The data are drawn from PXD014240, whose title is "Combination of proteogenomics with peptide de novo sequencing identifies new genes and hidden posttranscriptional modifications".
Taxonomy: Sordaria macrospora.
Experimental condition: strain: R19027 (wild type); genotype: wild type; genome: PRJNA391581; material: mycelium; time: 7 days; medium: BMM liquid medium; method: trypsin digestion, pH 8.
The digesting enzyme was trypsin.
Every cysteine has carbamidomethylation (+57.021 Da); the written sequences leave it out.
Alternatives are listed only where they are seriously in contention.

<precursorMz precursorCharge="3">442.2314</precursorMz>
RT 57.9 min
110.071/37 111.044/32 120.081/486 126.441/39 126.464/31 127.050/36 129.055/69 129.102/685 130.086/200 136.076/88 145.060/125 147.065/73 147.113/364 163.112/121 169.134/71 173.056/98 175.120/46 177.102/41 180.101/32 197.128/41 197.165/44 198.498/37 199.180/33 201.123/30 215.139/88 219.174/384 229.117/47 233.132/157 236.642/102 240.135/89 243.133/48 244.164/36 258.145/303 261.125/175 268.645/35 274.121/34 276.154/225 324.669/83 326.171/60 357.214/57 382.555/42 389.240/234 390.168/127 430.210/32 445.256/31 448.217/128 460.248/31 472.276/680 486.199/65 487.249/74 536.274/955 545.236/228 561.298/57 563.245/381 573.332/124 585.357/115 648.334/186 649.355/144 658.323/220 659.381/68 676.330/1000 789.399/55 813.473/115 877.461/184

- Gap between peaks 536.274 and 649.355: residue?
  The two peaks differ by 113.081; this matches leucine or isoleucine (L/I), residue mass 113.084.

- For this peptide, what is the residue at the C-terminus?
  Lysine, K.

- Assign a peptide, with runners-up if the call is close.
  DGFKDLIM(ox)LEK
How sure: 0.99
Lower-ranked matches: n/a

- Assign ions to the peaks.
  676.330 b6; 536.274 y4; 129.102 y1-H2O; 472.276 y4-CH4SO; 120.081 immonium F; 563.245 b5; 147.113 y1; 258.145 y2-H2O; 389.240 y3; 545.236 b5-H2O; 276.154 y2; 658.323 b6-H2O; 130.086 y1-NH3; 648.334 a6; 877.461 y7; 261.125 internal-IM(ox); 233.132 internal-IM(ox)-CO; 649.355 y5; 448.217 b4; 390.168 internal-M(ox)LE; 145.060 a2; 585.357 y5-CH4SO; 813.473 y7-CH4SO; 236.642 y4-CH4SO++; 173.056 b2; 215.139 internal-LE-CO; 357.214 internal-KDL; 789.399 b7; 243.133 internal-LE; 229.117 internal-DL; 268.645 y4++; 430.210 b4-H2O; 201.123 internal-DL-CO